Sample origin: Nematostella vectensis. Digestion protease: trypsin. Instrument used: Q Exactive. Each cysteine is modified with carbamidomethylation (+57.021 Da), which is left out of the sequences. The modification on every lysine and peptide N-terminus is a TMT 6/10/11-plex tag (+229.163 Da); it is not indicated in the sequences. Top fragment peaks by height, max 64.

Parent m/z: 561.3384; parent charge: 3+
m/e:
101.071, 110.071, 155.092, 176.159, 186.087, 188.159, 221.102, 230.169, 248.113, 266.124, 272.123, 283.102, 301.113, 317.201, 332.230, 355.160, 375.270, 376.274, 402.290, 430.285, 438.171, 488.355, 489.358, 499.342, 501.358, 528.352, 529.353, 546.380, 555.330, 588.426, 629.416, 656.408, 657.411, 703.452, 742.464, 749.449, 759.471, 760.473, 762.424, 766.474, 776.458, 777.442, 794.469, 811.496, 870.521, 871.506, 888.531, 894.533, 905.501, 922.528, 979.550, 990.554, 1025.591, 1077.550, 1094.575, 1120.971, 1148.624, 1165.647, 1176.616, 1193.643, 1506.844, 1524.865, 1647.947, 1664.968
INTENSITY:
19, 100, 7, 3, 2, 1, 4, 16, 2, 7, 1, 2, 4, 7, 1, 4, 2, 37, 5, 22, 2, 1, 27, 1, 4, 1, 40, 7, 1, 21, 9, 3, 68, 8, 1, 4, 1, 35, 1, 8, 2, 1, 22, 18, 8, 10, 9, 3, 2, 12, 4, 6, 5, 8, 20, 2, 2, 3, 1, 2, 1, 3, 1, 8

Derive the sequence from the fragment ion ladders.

The precursor ion at m/z 561.3384 carries charge 3+, so its neutral mass is 1680.993 Da.

y-ion ladder, read starting at the C-terminus, from H2O plus a proton (19.018):
y1 376.274: +357.256 = K(+229.16)
y2 489.358: +113.084 = L/I
y3 588.426: +99.068 = V
y4 703.452: +115.026 = D
y5 760.473: +57.021 = G
y6 888.531: +128.058 = Q
y7 1025.591: +137.060 = H
Mass difference, last y ion to MH+: 656.41 = residues left unassigned

b-ion series, N-terminus onward, starting at 1.007 (a proton):
b1 317.201: +316.194 = S with the terminal +229.16
b2 430.285: +113.084 = L/I
b3 529.353: +99.068 = V
b4 657.411: +128.058 = Q
b5 794.469: +137.058 = H
b6 922.528: +128.059 = Q
b7 979.550: +57.022 = G
b8 1094.575: +115.025 = D
b9 1193.643: +99.068 = V
From the final b ion to the full peptide (MH+, water subtracted): 470.35 = perhaps K(+229.16) + L/I (order unknown)

The peptide matched here is SIVQHQGDVIK; its mass is calculated as 1680.993 Da. These steps cannot tell L from I.

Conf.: 0.99
Peak labels: {"101.071": "imm. Q", "110.071": "imm. H", "186.087": "int(QG)", "230.169": "whole tag", "266.124": "int(QH)", "272.123": "int(GDV)", "301.113": "int(QGD)", "317.201": "b1", "376.274": "y1", "402.290": "a2", "430.285": "b2", "438.171": "int(HQGD)", "489.358": "y2", "501.358": "a3", "529.353": "b3", "555.330": "prec-H2O+++", "588.426": "y3", "629.416": "a4", "657.411": "b4", "703.452": "y4", "742.464": "y5-H2O", "760.473": "y5", "766.474": "a5", "776.458": "b5-H2O", "777.442": "b5-NH3", "794.469": "b5", "870.521": "y6-H2O", "871.506": "y6-NH3", "888.531": "y6", "894.533": "a6", "905.501": "b6-NH3", "922.528": "b6", "979.550": "b7", "1025.591": "y7", "1077.550": "b8-NH3", "1094.575": "b8", "1165.647": "a9", "1176.616": "b9-NH3", "1193.643": "b9"}